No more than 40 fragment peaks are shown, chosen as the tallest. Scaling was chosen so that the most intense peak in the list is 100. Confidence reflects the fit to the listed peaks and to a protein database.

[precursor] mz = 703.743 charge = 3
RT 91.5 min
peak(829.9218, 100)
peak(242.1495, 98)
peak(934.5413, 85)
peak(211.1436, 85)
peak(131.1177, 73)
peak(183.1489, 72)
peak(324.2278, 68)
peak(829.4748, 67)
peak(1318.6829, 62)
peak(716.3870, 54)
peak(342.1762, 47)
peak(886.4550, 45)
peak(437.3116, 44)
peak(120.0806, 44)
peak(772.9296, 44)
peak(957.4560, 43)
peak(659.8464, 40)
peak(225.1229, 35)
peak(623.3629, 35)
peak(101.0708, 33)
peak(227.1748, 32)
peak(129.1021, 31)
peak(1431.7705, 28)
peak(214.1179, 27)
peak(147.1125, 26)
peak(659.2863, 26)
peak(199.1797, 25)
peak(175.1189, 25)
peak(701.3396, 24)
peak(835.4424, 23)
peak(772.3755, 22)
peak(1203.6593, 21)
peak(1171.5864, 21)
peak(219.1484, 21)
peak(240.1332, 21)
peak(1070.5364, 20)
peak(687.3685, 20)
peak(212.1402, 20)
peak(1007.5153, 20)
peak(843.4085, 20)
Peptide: LQPIILLN(+0.98)GTNEEKLATLK (0.90)
Formula: C95H165N23O30
Calculated mass: 2108.2093 Da
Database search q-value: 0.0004
Protein: Histidine--tRNA ligase (hisS, A0A3E4KQ39)
Organism: Bacteroides intestinalis
Ions assigned:
ion	m/z
Imm-Q	101.0708
y1-18	129.1021
y1	147.1125
b2-17	225.1229
b2	242.1495
internal-PII	324.2278
internal-PIIL	437.3116
y17^3+	623.3629
y12^2+	659.8464
y13^2+	716.3870
y14^2+	772.9296
y15^2+	829.4748
y17^2+	934.5413
y11	1203.6593
y12	1318.6829
y13	1431.7705

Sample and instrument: Peptides were produced with trypsin as the protease. Setup: Orbitrap Exploris 480, HCD.